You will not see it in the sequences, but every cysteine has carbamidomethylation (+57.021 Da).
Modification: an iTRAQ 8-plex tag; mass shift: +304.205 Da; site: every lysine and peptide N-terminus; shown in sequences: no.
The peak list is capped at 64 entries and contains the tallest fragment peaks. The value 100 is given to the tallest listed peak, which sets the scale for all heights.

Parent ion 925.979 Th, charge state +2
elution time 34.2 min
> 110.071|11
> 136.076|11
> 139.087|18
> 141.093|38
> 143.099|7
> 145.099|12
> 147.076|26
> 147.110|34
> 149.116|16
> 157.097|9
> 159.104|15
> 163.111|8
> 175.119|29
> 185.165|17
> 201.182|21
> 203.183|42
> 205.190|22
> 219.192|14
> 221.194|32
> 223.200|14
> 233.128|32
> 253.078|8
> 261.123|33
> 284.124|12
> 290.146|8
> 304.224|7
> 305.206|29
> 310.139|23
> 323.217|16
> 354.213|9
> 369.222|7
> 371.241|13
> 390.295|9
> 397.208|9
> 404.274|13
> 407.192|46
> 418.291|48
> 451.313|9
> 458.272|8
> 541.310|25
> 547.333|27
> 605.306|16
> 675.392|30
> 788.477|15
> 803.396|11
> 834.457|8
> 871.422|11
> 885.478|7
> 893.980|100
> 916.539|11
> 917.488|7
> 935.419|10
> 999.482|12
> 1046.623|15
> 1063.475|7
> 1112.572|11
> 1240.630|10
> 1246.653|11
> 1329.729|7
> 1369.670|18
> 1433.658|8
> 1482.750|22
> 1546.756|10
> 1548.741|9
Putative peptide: LEQIQGGTDM[Oxidation]SPVR, 0.99
Theoretical neutral mass: 1849.9511 Da
Bonds covered: 9 of 13
Neutral mass: 1849.943 Da
Peptide ends: one end was not made by the enzyme
Residues the ladder does not order: G6-D9, P12-V13
Fragment assignments: 175.12 y1 | 354.21 y3-NH3 | 371.24 y3 | 390.30 a1 | 418.29 b1 | 458.27 y4 | 541.31 y5-CH4SO | 547.33 b2 | 605.31 y5 | 675.39 b3 | 788.48 b4 | 871.42 y9-CH4SO | 893.98 precursor-CH4SO 2+ | 916.54 b5 | 935.42 y9 | 999.48 y10-CH4SO | 1063.48 y10 | 1246.65 b9 | 1369.67 y13-CH4SO | 1433.66 y13

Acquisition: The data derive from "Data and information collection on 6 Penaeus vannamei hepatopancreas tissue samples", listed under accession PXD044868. Sample organism: Penaeus vannamei. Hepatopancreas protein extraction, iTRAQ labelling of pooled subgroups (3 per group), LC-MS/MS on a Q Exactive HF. Peptides were generated by digestion with trypsin. Tandem mass spectra were obtained on Q Exactive HF.